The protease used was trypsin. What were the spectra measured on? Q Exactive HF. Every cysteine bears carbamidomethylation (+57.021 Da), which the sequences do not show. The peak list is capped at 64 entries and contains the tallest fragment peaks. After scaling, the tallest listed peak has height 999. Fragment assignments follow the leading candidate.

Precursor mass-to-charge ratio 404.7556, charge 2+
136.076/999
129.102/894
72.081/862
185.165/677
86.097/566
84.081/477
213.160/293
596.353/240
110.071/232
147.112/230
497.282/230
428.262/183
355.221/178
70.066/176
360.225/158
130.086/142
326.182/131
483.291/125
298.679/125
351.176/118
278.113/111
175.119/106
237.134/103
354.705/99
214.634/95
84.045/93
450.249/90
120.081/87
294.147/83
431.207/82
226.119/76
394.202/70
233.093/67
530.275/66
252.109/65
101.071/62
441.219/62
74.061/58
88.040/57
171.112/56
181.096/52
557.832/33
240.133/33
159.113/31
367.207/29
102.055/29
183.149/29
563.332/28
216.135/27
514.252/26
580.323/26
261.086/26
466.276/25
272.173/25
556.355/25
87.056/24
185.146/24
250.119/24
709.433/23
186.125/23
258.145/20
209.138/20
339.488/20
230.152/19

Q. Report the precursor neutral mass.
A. 807.497 Da, obtained as 2 × (m/z − 1.00728).

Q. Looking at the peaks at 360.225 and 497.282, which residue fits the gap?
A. The interval measures 137.057 and matches histidine (H), residue mass 137.059.

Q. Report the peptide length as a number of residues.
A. Peptide length = 7 residues.

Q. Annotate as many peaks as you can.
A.
ion	m/z
Imm-V	72.081
Imm-K-NH3	84.081
Imm-L/I	86.097
Imm-N	87.056
Imm-H	110.071
y1-H2O	129.102
y1-NH3	130.086
y1	147.112
a2	185.165
internal-VH-CO	209.138
b2	213.160
internal-VH	237.134
internal-HN	252.109
y5(2+)	298.679
internal-VHN	351.176
y6(2+)	355.221
y3	360.225
internal-VHNV	450.249
y4	497.282
b5	563.332
y5	596.353
y6	709.433

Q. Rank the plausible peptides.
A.
- VLVHNVK	99%

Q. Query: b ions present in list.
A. b2 and b5.

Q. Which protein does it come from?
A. 60S ribosomal protein L32 (100115795, K7J204), residues 76 to 82.